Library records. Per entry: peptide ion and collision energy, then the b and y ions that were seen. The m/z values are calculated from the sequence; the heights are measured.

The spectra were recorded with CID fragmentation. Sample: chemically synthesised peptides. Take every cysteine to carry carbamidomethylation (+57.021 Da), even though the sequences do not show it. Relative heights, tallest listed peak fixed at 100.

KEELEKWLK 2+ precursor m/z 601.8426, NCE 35
260.20 14 y2
287.69 32 y4^2+
352.21 1 y5^2+
387.19 11 b3
408.75 2 y6^2+
528.79 2 b8^2+
574.37 6 y4
816.50 100 y6
943.49 2 b7
1056.57 5 b8

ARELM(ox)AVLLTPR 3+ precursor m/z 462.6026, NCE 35
175.12 3 y1
228.15 2 b2
235.64 2 b4^2+
243.66 4 y4^2+
272.17 8 y2
300.20 13 y5^2+
309.16 2 b5^2+
344.68 14 b6^2+
349.73 3 y6^2+
357.19 2 b3
373.22 45 y3
385.25 8 y7^2+
394.21 100 b7^2+
450.75 100 b8^2+
470.27 2 b4
486.30 58 y4
507.29 47 b9^2+
557.82 14 b10^2+
599.39 69 y5
606.34 1 b11^2+
617.31 2 b5
657.88 6 y11^2+
688.34 12 b6
698.46 1 y6
769.49 1 y7
787.41 15 b7
900.50 5 b8

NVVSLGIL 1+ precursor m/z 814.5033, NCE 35
313.19 3 b3
400.22 2 b4
415.29 2 y4
502.32 12 y5
513.30 5 b5
570.32 21 b6
601.39 6 y6
683.41 100 b7

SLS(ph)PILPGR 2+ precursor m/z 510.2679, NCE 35
175.12 1 y1
201.12 2 b2
326.71 9 y6^2+
329.19 53 y3
368.12 48 b3
442.28 12 y4
466.75 1 y8^2+
578.26 8 b5
652.41 100 y6
691.34 31 b6